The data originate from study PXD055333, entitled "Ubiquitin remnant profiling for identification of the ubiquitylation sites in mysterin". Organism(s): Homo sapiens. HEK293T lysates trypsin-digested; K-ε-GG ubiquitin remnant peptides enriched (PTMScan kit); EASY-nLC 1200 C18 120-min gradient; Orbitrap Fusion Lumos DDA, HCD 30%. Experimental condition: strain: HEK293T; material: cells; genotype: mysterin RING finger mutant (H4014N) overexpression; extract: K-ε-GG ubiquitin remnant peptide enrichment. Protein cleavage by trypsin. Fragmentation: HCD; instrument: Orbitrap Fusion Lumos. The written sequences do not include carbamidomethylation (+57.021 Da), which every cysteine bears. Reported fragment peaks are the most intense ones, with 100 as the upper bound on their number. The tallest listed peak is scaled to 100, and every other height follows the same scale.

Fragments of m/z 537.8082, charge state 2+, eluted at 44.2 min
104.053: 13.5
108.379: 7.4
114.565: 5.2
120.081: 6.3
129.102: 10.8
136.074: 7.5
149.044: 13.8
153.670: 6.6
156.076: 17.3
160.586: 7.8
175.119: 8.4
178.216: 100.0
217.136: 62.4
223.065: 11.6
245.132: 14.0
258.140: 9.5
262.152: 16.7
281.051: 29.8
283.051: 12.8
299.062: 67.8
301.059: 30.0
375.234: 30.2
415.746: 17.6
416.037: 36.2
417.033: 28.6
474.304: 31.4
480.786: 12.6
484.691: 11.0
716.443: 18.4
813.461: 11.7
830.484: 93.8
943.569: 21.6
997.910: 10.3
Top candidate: MLNK[GG]VLSR (confident)
Molecular formula: C45H83N15O13S
Bonds covered: 7 of 7
Taxon: Homo sapiens
Precursor neutral mass: 1073.602 Da
Cleavage: one end was not made by the enzyme
Order taken from the database: none
Peak labels: {"imm(M)": 104.05, "y1": 175.12, "a2": 217.14, "b2": 245.13, "y2": 262.15, "y3": 375.23, "y6++": 415.75, "y4": 474.30, "y5": 716.44, "b6": 813.46, "y6": 830.48, "y7": 943.57}